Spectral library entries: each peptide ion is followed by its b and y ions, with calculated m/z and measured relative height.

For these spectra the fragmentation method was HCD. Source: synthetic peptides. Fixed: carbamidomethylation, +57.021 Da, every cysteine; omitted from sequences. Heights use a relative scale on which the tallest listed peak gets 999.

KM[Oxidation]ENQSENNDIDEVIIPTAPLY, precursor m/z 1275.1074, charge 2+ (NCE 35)
182.081 <30> [y1]; 295.165 <130> [y2]; 392.218 <999> [y3]
405.180 <10> [b3]; 463.255 <240> [y4]; 519.223 <20> [b4]
647.282 <40> [b5]; 660.280 <40> [b11^2+]; 661.356 <559> [y6]
717.794 <80> [b12^2+]; 734.314 <30> [b6]; 774.440 <90> [y7]
782.315 <140> [b13^2+]; 831.849 <40> [b14^2+]; 863.356 <60> [b7]
888.391 <10> [b15^2+]; 977.399 <20> [b8]; 1091.442 <20> [b9]
1206.469 <40> [b10]; 1319.553 <30> [b11]

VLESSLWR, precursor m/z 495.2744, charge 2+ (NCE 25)
175.119 <20> [y1]; 213.160 <390> [b2]; 342.202 <50> [b3]
361.198 <50> [y2]; 445.740 <50> [y7^2+]; 474.282 <30> [y3]
561.314 <70> [y4]; 648.346 <310> [y5]; 777.389 <999> [y6]
890.473 <150> [y7]

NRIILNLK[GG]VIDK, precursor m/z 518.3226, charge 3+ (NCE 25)
147.113 <250> [y1]; 249.163 <60> [b4^2+]; 262.140 <569> [y2]
271.151 <50> [b2]; 305.705 <60> [b5^2+]; 358.719 <160> [y5^2+]
362.727 <200> [b6^2+]; 375.224 <400> [y3]; 384.235 <240> [b3]
415.261 <410> [y6^2+]; 419.269 <90> [b7^2+]; 472.282 <260> [y7^2+]
474.292 <899> [y4]; 497.319 <939> [b4]; 528.824 <70> [y8^2+]
540.338 <240> [b8^2+]; 589.872 <140> [b9^2+]; 610.404 <669> [b5]
646.414 <130> [b10^2+]; 703.928 <240> [b11^2+]; 716.430 <999> [y5]
719.959 <180> [y11^2+]; 724.446 <979> [b6]; 829.514 <320> [y6]
837.531 <360> [b7]; 943.557 <310> [y7]; 1056.641 <60> [y8]
1079.668 <20> [b8]; 1178.737 <30> [b9]

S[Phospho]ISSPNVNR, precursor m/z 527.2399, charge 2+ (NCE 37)
175.119 <120> [y1]; 281.090 <60> [b2]; 289.162 <70> [y2]
300.167 <110> [y5^2+]; 388.230 <70> [y3]; 502.273 <100> [y4]
599.326 <999> [y5]; 686.358 <200> [y6]; 773.390 <400> [y7]

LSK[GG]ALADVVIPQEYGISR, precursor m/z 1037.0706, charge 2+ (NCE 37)
175.119 <100> [y1]; 201.123 <20> [b2]; 262.151 <40> [y2]
375.235 <20> [y3]; 432.257 <90> [y4]; 443.261 <80> [b3]
514.298 <140> [b4]; 595.320 <200> [y5]; 627.382 <40> [b5]
698.420 <40> [b6]; 724.362 <30> [y6]; 813.446 <20> [b7]
852.421 <20> [y7]; 912.515 <20> [b8]; 949.474 <999> [y8]
1062.558 <310> [y9]; 1161.626 <290> [y10]; 1260.695 <310> [y11]
1375.722 <270> [y12]; 1446.759 <330> [y13]; 1559.843 <150> [y14]
1630.880 <120> [y15]

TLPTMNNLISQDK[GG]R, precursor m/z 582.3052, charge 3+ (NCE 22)
209.132 <20> [y2^2+]; 215.139 <150> [b2]; 374.191 <30> [y5^2+]
417.257 <20> [y2]; 532.284 <10> [y3]; 660.342 <20> [y4]
666.838 <20> [y10^2+]; 717.362 <20> [y11^2+]; 747.374 <150> [y5]
765.888 <999> [y12^2+]; 860.458 <40> [y6]